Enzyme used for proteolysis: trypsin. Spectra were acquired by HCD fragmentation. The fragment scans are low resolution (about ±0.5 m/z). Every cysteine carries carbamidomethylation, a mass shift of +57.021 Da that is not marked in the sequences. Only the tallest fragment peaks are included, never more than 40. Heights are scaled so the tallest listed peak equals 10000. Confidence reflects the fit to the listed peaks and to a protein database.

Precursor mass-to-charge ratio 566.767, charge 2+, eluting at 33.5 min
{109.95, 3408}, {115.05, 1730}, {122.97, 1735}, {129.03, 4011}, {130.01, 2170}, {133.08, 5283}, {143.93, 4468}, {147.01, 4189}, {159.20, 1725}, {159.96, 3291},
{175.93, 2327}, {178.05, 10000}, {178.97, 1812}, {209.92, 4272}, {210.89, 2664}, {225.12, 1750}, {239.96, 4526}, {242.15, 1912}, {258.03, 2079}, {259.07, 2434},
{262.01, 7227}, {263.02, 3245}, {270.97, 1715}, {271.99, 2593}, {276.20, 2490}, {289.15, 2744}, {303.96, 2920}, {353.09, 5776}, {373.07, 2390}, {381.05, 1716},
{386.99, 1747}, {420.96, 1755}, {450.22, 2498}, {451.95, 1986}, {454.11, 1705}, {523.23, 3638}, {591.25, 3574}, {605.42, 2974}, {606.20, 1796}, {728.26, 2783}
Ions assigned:
147.01 → y1 +K
262.01 → y2 +D
591.25 → y5 +SLE
728.26 → y6 +H
258.03 → b2 +QE
129.03 → y1-H2O
373.07 → y3-H2O
239.96 → b2-H2O
386.99 → b3-H2O
109.95 → imm H
Candidates:
  QEFHSLEDK | almost certain, 98%
Modifications: none | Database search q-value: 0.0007 | Measured neutral mass: 1131.519 Da